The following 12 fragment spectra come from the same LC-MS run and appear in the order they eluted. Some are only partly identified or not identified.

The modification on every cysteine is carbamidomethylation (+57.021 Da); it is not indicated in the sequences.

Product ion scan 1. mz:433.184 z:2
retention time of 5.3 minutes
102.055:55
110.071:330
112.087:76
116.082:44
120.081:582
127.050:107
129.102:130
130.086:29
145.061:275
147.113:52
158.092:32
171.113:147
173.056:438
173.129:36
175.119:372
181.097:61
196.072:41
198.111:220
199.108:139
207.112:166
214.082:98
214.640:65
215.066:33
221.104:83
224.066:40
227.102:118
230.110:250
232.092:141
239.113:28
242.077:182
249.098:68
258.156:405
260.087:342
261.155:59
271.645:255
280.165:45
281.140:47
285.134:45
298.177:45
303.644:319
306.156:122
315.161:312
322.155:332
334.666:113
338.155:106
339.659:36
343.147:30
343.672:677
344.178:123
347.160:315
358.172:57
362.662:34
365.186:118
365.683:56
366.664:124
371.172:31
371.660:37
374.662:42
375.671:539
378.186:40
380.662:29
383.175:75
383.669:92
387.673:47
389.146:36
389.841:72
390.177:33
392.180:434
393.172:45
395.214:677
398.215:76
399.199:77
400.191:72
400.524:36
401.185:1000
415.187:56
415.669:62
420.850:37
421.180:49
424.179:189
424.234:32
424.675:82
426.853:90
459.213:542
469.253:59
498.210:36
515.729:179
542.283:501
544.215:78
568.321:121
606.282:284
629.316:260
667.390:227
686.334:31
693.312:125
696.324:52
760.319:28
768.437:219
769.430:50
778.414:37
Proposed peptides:
1) DGSFHM[+15.9949]R: near certain
Chemical formula: C35H52N12O12S | Matched intensity: 64% | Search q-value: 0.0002 | From protein: Aminotransferase class I/classII large domain-containing protein (AXG93_4689s1670, A0A176WKI5)
Peak annotations: 110.07 -> immonium H | 112.09 -> immonium R-NH3 | 120.08 -> immonium F | 145.06 -> a_2 | 158.09 -> y_1-NH3 | 173.06 -> b_2 | 175.12 -> y_1 | 232.09 -> a_3 | 242.08 -> b_3-H2O | 258.16 -> y_2-CH4SO | 260.09 -> b_3 | 271.65 -> y_4-CH4SO++ | 303.64 -> y_4++ | 315.16 -> y_5-CH4SO++ | 322.16 -> y_2 | 338.16 -> y_5-H2O++ | 343.67 -> y_6-CH4SO++ | 347.16 -> y_5++ | 366.66 -> y_6-H2O++ | 375.67 -> y_6++ | 389.15 -> b_4-H2O | 395.21 -> y_3-CH4SO | 401.19 -> p-CH4SO++ | 424.18 -> p-H2O++ | 424.68 -> p-NH3++ | 459.21 -> y_3 | 542.28 -> y_4-CH4SO | 544.22 -> b_5 | 606.28 -> y_4 | 629.32 -> y_5-CH4SO | 686.33 -> y_6-CH4SO | 693.31 -> y_5

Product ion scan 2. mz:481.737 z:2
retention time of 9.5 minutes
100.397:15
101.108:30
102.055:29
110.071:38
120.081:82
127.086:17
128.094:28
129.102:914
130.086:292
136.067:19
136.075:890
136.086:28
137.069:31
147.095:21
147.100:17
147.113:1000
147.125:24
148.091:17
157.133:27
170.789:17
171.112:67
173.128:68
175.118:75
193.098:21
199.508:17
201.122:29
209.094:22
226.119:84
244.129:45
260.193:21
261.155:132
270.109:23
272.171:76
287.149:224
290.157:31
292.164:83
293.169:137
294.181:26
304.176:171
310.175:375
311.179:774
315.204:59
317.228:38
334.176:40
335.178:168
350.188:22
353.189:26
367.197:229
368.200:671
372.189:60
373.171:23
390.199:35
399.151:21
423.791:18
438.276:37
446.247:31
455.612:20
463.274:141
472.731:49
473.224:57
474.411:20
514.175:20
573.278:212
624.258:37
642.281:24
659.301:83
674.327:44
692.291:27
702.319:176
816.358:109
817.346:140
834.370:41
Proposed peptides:
1) FRPGDENK: very likely
Chemical formula: C41H63N13O14 | Matched intensity: 44% | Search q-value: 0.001
Peak annotations: 101.11 -> immonium K | 102.06 -> immonium E | 120.08 -> immonium F | 129.10 -> y_1-H2O | 130.09 -> y_1-NH3 | 147.11 -> y_1 | 244.13 -> y_2-NH3 | 261.16 -> y_2 | 270.11 -> PGD internal | 287.15 -> b_2-NH3 | 304.18 -> b_2 | 372.19 -> y_3-H2O | 373.17 -> y_3-NH3 | 390.20 -> y_3 | 399.15 -> PGDE internal | 472.73 -> p-H2O++ | 473.22 -> p-NH3++ | 573.28 -> b_5 | 659.30 -> y_6 | 674.33 -> a_6 | 702.32 -> b_6 | 816.36 -> b_7

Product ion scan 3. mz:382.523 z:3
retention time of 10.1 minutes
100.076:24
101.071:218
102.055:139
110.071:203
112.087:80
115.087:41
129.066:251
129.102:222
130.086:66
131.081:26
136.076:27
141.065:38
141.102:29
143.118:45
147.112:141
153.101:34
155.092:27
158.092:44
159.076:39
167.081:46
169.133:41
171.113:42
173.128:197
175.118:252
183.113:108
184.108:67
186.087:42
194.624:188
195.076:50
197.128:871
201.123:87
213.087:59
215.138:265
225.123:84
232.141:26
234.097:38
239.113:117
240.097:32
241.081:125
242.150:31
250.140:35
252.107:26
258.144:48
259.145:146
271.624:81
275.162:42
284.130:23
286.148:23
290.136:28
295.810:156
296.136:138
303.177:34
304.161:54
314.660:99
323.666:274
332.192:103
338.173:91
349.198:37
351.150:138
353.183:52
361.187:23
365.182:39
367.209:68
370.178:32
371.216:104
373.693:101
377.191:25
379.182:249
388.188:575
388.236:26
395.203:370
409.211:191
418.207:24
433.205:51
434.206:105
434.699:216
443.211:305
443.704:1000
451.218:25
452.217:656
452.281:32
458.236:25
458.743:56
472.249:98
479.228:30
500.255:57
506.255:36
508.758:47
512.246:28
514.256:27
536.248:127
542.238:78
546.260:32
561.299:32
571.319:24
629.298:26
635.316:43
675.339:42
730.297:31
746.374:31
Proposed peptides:
1) EIQEEEGRR: near certain
Chemical formula: C45H76N16O19 | Matched intensity: 44% | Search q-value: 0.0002 | From protein: GYF domain-containing protein (AXG93_1962s1710, A0A176WEG7)
Peak annotations: 101.07 -> immonium Q | 102.06 -> a_1 | 112.09 -> immonium R-NH3 | 158.09 -> y_1-NH3 | 175.12 -> y_1 | 194.62 -> y_3++ | 215.14 -> a_2 | 225.12 -> b_2-H2O | 242.15 -> IQ internal | 250.14 -> y_4-H2O++ | 259.15 -> y_4++ | 314.66 -> y_5-H2O++ | 323.67 -> y_5++ | 353.18 -> b_3-H2O | 371.22 -> y_3-NH3 | 379.18 -> y_6-H2O++ | 388.19 -> y_6++ | 443.21 -> y_7-H2O++ | 443.70 -> y_7-NH3++ | 452.22 -> y_7++ | 500.26 -> y_4-NH3 | 508.76 -> y_8++ | 629.30 -> y_5-NH3

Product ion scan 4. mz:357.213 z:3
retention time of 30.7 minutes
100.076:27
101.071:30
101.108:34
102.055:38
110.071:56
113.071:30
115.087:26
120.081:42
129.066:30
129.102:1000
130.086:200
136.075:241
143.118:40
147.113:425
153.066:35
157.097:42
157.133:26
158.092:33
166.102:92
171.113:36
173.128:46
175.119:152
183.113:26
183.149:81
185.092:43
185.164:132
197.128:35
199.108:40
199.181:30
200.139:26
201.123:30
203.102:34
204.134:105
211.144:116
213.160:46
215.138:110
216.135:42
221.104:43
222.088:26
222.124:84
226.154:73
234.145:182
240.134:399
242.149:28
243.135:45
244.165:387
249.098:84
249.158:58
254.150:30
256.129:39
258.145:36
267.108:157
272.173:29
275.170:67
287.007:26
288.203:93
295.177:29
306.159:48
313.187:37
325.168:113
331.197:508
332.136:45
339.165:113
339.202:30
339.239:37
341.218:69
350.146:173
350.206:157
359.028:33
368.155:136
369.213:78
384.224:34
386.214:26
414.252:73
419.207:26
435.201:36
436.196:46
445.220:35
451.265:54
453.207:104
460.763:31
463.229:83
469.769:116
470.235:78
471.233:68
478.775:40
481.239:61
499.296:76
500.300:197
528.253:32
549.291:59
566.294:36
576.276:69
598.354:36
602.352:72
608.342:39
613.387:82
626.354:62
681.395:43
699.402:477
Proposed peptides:
1) IEKPTGLPSK: near certain
Chemical formula: C48H84N12O15 | Matched intensity: 44% | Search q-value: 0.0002
Peak annotations: 101.11 -> immonium K | 102.06 -> immonium E | 129.10 -> y_1-H2O | 130.09 -> y_1-NH3 | 147.11 -> y_1 | 157.10 -> y_3-H2O++ | 166.10 -> y_3++ | 215.14 -> a_2 | 216.14 -> y_2-H2O | 234.15 -> y_2 | 242.15 -> y_5-H2O++ | 243.14 -> b_2 | 256.13 -> PTG internal | 313.19 -> y_3-H2O | 331.20 -> y_3 | 350.21 -> y_7++ | 369.21 -> PTGL internal | 384.22 -> KPTG internal | 414.25 -> y_8++ | 469.77 -> y_9-H2O++ | 478.78 -> y_9++ | 598.35 -> a_6 | 602.35 -> y_6 | 608.34 -> b_6-H2O | 626.35 -> b_6 | 681.40 -> y_7-H2O | 699.40 -> y_7

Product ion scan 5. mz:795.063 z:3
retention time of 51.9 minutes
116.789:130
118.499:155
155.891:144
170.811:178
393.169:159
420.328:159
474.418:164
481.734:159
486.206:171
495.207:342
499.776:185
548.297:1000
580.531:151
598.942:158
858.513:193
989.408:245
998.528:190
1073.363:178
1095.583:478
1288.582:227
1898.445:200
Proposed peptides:
1) RGQM[+15.9949]GQDAEVLSPPQQGQSVVR: toss-up
Peak annotations: 486.21 -> b_9-H2O++ | 495.21 -> b_9++ | 499.78 -> y_9++ | 548.30 -> y_10++ | 989.41 -> b_9 | 998.53 -> y_9 | 1095.58 -> y_10 | 1288.58 -> b_12

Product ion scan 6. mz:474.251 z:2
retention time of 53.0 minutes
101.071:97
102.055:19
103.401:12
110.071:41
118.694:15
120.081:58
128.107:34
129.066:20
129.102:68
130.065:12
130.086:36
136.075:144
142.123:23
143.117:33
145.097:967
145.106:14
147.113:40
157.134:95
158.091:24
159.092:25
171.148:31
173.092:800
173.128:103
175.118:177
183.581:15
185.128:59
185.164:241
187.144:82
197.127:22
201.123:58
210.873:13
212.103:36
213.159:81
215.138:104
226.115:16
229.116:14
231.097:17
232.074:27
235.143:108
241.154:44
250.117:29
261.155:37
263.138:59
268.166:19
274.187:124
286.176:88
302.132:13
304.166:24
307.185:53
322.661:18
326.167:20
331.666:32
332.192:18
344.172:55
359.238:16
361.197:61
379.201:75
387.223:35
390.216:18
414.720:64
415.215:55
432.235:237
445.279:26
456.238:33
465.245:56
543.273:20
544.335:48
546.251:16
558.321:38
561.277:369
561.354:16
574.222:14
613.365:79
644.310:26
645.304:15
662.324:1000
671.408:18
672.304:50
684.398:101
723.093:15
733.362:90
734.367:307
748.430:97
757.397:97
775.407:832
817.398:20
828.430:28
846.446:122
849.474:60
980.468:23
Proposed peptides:
1) TALTEAWR: near certain
Chemical formula: C42H66N12O13 | Matched intensity: 66% | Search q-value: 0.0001
Peak annotations: 102.06 -> immonium E | 145.10 -> a_2 | 157.13 -> AL-CO internal | 158.09 -> y_1-NH3 | 159.09 -> immonium W | 173.09 -> b_2 | 175.12 -> y_1 | 185.13 -> AL internal | 187.14 -> LT-CO internal | 197.13 -> LT-H2O internal | 215.14 -> LT internal | 231.10 -> TE internal | 268.17 -> b_3-H2O | 286.18 -> b_3 | 302.13 -> TEA internal | 322.66 -> y_5-H2O++ | 331.67 -> y_5++ | 344.17 -> y_2-NH3 | 361.20 -> y_2 | 379.20 -> y_6-H2O++ | 387.22 -> b_4 | 414.72 -> y_7-H2O++ | 415.22 -> ALTE internal | 432.24 -> y_3 | 465.25 -> p-H2O++ | 561.28 -> y_4 | 644.31 -> y_5-H2O | 645.30 -> y_5-NH3 | 662.32 -> y_5 | 757.40 -> y_6-H2O | 775.41 -> y_6 | 828.43 -> y_7-H2O | 846.45 -> y_7

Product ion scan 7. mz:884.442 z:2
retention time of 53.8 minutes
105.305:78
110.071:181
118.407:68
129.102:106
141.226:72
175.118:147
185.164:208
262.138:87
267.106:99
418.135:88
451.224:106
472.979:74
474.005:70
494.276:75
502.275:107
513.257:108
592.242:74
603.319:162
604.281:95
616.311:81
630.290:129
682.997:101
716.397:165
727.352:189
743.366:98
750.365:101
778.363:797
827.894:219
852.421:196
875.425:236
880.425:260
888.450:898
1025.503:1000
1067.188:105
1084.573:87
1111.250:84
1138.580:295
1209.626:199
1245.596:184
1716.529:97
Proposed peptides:
1) LVGCEALHGDITQAQR: near certain
Chemical formula: C73H122N24O25S | Matched intensity: 72% | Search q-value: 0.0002
Peak annotations: 110.07 -> immonium H | 175.12 -> y_1 | 185.16 -> a_2 | 418.14 -> GCEA internal | 451.22 -> EALH internal | 502.28 -> y_4 | 513.26 -> y_9++ | 603.32 -> y_5 | 630.29 -> b_6 | 716.40 -> y_6 | 743.37 -> b_7 | 778.36 -> y_14++ | 827.89 -> y_15++ | 875.43 -> p-H2O++ | 880.43 -> b_8 | 888.45 -> y_8 | 1025.50 -> y_9 | 1138.58 -> y_10 | 1209.63 -> y_11

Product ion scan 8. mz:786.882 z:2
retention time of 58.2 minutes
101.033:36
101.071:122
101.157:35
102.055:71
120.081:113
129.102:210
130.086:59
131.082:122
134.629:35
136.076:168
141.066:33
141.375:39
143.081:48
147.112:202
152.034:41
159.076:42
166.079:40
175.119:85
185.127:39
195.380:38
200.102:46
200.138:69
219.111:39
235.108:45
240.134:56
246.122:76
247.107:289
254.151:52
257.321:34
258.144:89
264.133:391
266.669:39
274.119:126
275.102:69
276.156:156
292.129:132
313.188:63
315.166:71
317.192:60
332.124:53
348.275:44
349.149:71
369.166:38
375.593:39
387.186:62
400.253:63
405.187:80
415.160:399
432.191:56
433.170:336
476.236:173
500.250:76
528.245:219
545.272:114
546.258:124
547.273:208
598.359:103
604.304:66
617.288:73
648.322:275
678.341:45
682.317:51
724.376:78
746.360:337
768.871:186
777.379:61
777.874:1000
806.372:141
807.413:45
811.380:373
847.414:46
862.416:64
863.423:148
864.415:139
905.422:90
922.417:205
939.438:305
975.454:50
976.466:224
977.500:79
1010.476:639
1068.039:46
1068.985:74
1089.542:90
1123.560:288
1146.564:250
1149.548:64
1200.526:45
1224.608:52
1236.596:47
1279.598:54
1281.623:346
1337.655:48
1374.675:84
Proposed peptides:
1) QYGTLAQYTAAEEK: near certain
Chemical formula: C69H105N17O25 | Matched intensity: 59% | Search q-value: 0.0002 | From protein: Enoyl reductase (ER) domain-containing protein (AXG93_4620s1650, A0A176VX20)
Peak annotations: 101.07 -> a_1 | 102.06 -> immonium E | 129.10 -> y_1-H2O | 130.09 -> y_1-NH3 | 131.08 -> GT-CO internal | 136.08 -> immonium Y | 141.07 -> GT-H2O internal | 143.08 -> AA internal | 147.11 -> y_1 | 159.08 -> GT internal | 185.13 -> LA internal | 200.10 -> AQ internal | 258.14 -> y_2-H2O | 264.13 -> a_2 | 274.12 -> b_2-H2O | 275.10 -> b_2-NH3 | 276.16 -> y_2 | 292.13 -> b_2 | 313.19 -> LAQ internal | 332.12 -> b_3-NH3 | 349.15 -> b_3 | 387.19 -> y_3-H2O | 432.19 -> b_4-H2O | 433.17 -> b_4-NH3 | 476.24 -> y_4 | 545.27 -> b_5-H2O | 546.26 -> b_5-NH3 | 547.27 -> y_5 | 617.29 -> b_6-NH3 | 648.32 -> y_6 | 777.87 -> p-H2O++ | 811.38 -> y_7 | 922.42 -> y_8-NH3 | 939.44 -> y_8 | 1010.48 -> y_9 | 1123.56 -> y_10 | 1224.61 -> y_11 | 1279.60 -> b_12-H2O | 1281.62 -> y_12
Apparently also in the isolation window: KADIGIAVSDATDAAR (2+), giving 175.12 -> y_1 | 200.14 -> b_2 | 315.17 -> b_3 | 317.19 -> y_3 | 604.30 -> y_6 | 976.47 -> y_10 | 1374.68 -> y_14

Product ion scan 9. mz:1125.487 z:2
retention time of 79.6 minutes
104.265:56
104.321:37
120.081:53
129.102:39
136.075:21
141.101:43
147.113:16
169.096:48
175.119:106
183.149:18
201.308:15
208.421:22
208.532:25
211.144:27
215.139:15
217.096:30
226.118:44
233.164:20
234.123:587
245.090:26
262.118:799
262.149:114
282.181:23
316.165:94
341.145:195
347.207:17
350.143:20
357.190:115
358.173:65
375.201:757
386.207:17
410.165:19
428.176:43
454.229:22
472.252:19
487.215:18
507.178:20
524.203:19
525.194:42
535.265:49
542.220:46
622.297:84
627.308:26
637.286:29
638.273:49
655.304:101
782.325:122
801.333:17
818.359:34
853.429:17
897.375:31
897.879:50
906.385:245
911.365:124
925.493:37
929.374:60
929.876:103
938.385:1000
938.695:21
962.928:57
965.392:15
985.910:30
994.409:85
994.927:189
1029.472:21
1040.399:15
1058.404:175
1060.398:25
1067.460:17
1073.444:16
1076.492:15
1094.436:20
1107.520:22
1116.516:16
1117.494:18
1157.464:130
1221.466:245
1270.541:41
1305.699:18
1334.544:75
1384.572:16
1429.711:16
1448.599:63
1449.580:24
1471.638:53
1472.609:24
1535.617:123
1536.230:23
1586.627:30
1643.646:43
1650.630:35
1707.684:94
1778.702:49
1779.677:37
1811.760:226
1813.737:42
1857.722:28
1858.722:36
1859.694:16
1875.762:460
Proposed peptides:
1) NFLPAGDSNLYM[+15.9949]ECSCLSR: near certain
Chemical formula: C93H144N26O33S3 | Matched intensity: 82% | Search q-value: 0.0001
Peak annotations: 120.08 -> immonium F | 136.08 -> immonium Y | 141.10 -> PA-CO internal | 169.10 -> PA internal | 175.12 -> y_1 | 183.15 -> LP-CO internal | 211.14 -> LP internal | 226.12 -> PAG internal | 234.12 -> a_2 | 245.09 -> b_2-NH3 | 262.12 -> b_2 | 262.15 -> y_2 | 282.18 -> LPA internal | 341.15 -> PAGD internal | 347.21 -> a_3 | 357.19 -> b_3-H2O | 358.17 -> b_3-NH3 | 375.20 -> b_3 | 428.18 -> PAGDS internal | 472.25 -> b_4 | 535.27 -> y_4 | 542.22 -> PAGDSN internal | 622.30 -> y_5 | 782.33 -> y_6 | 906.39 -> y_16-CH4SO++ | 911.37 -> y_7 | 929.37 -> y_16-H2O++ | 929.88 -> y_16-NH3++ | 938.39 -> y_16++ | 962.93 -> y_17-CH4SO++ | 985.91 -> y_17-H2O++ | 994.41 -> y_8-CH4SO | 994.93 -> y_17++ | 1040.40 -> y_8-H2O | 1058.40 -> y_8 | 1157.46 -> y_9-CH4SO | 1221.47 -> y_9 | 1334.54 -> y_10 | 1448.60 -> y_11 | 1535.62 -> y_12 | 1650.63 -> y_13 | 1707.68 -> y_14 | 1778.70 -> y_15 | 1811.76 -> y_16-CH4SO | 1857.72 -> b_16-H2O | 1858.72 -> b_16-NH3 | 1875.76 -> b_16

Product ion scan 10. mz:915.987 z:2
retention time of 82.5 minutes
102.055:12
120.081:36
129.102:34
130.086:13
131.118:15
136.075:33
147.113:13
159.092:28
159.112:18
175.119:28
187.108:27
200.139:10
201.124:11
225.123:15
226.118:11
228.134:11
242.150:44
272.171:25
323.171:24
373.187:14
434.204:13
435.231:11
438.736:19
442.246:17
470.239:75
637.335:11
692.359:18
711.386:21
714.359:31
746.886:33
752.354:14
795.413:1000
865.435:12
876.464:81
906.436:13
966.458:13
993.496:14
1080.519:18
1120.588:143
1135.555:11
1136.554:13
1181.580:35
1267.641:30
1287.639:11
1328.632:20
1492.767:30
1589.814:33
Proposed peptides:
1) LQPPGAFPFPPPGGPQAR: very likely
Chemical formula: C87H127N23O21 | Matched intensity: 74% | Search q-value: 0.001 | From protein: Uncharacterized protein (AXG93_4324s1290, A0A176W1P3)
Peak annotations: 120.08 -> immonium F | 175.12 -> y_1 | 225.12 -> b_2-NH3 | 226.12 -> QP internal | 242.15 -> b_2 | 323.17 -> QPP internal | 373.19 -> PGAF internal | 438.74 -> y_9++ | 470.24 -> PPGAF internal | 711.39 -> b_7 | 746.89 -> y_15++ | 795.41 -> y_16++ | 876.46 -> y_9 | 1120.59 -> y_11 | 1492.77 -> y_15 | 1589.81 -> y_16

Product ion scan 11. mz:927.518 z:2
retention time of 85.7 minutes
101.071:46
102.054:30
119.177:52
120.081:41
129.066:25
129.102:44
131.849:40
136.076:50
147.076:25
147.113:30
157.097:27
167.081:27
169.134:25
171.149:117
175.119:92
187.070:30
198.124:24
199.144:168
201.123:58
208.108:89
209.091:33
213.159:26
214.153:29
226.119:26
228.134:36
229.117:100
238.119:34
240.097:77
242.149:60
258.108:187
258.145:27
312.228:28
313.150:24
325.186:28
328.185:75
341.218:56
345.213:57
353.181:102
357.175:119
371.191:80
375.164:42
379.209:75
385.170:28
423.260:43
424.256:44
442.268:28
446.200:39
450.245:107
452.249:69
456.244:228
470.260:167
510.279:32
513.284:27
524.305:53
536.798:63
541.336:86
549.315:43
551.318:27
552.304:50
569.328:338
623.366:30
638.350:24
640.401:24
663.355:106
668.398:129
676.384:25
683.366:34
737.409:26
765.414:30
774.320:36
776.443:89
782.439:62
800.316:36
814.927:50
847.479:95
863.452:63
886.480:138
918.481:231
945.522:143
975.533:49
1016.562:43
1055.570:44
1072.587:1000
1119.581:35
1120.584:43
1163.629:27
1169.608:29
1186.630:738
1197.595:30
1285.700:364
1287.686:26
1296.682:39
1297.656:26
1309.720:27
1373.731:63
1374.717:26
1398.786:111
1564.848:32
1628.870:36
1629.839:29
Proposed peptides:
1) VVEQLVNPQALNVAGFR: near certain
Chemical formula: C83H136N24O24 | Matched intensity: 71% | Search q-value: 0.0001
Peak annotations: 101.07 -> immonium Q | 102.05 -> immonium E | 120.08 -> immonium F | 129.07 -> AG internal | 171.15 -> a_2 | 175.12 -> y_1 | 198.12 -> PQ-CO internal | 199.14 -> b_2 | 201.12 -> VE-CO internal | 213.16 -> LV internal | 214.15 -> QL-CO internal | 226.12 -> PQ internal | 228.13 -> LN internal | 229.12 -> VE internal | 240.10 -> EQ-H2O internal | 242.15 -> QL internal | 258.11 -> EQ internal | 328.19 -> b_3 | 341.22 -> QLV internal | 353.18 -> EQL-H2O internal | 357.18 -> VEQ internal | 371.19 -> EQL internal | 379.21 -> y_3 | 424.26 -> LVNP internal | 450.25 -> y_4 | 456.24 -> b_4 | 470.26 -> VEQL internal | 536.80 -> y_10++ | 541.34 -> a_5 | 549.32 -> y_5 | 551.32 -> b_5-H2O | 552.30 -> b_5-NH3 | 569.33 -> b_5 | 640.40 -> a_6 | 663.36 -> y_6 | 668.40 -> b_6 | 765.41 -> b_7-NH3 | 776.44 -> y_7 | 782.44 -> b_7 | 847.48 -> y_8 | 975.53 -> y_9 | 1055.57 -> y_10-NH3 | 1072.59 -> y_10 | 1169.61 -> y_11-NH3 | 1186.63 -> y_11 | 1285.70 -> y_12 | 1398.79 -> y_13

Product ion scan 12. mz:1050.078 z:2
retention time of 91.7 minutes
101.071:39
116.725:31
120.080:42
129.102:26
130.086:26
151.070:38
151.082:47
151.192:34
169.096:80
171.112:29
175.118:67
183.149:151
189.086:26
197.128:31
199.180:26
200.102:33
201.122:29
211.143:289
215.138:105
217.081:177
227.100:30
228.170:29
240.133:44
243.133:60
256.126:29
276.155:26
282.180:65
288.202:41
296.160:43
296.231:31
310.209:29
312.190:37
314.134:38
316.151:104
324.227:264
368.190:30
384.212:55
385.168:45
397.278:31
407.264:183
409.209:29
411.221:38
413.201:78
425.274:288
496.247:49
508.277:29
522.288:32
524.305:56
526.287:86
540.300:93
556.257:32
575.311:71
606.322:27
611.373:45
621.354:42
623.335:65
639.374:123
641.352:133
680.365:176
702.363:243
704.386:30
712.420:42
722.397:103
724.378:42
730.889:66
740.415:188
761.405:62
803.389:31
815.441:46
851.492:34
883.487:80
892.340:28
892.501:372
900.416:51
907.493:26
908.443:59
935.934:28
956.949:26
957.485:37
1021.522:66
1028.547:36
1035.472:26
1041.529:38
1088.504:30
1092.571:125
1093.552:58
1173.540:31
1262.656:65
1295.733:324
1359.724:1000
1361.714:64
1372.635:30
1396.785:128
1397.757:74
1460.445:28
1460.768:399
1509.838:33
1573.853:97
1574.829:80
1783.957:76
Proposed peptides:
1) SEVPLLTPGIAIM[+15.9949]SVGTEIR: near certain
Chemical formula: C92H159N23O30S | Matched intensity: 64% | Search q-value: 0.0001
Peak annotations: 171.11 -> GI internal | 175.12 -> y_1 | 183.15 -> PL-CO internal | 189.09 -> a_2 | 197.13 -> VP internal | 211.14 -> PL internal | 215.14 -> LT internal | 217.08 -> b_2 | 243.13 -> EI internal | 256.13 -> TPG internal | 288.20 -> y_2 | 310.21 -> VPL internal | 312.19 -> LTP internal | 316.15 -> b_3 | 324.23 -> PLL internal | 413.20 -> b_4 | 425.27 -> PLLT internal | 508.28 -> b_5-H2O | 526.29 -> b_5 | 575.31 -> y_5 | 611.37 -> a_6 | 621.35 -> b_6-H2O | 639.37 -> b_6 | 680.37 -> y_13++ | 712.42 -> a_7 | 722.40 -> b_7-H2O | 730.89 -> y_14++ | 740.42 -> b_7 | 761.41 -> y_7 | 883.49 -> y_17-H2O++ | 892.50 -> y_17++ | 908.44 -> y_8 | 1021.52 -> y_9 | 1092.57 -> y_10 | 1295.73 -> y_13-CH4SO | 1359.72 -> y_13 | 1460.77 -> y_14 | 1573.85 -> y_15

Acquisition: In terms of species, the sample is from Marchantia polymorpha. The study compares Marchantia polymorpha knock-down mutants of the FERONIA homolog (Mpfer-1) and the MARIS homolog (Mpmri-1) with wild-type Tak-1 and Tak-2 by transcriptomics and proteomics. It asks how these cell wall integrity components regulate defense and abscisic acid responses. Digestion of the proteins employed trypsin. The measurements used Q Exactive Plus as the mass spectrometer and HCD for fragmentation.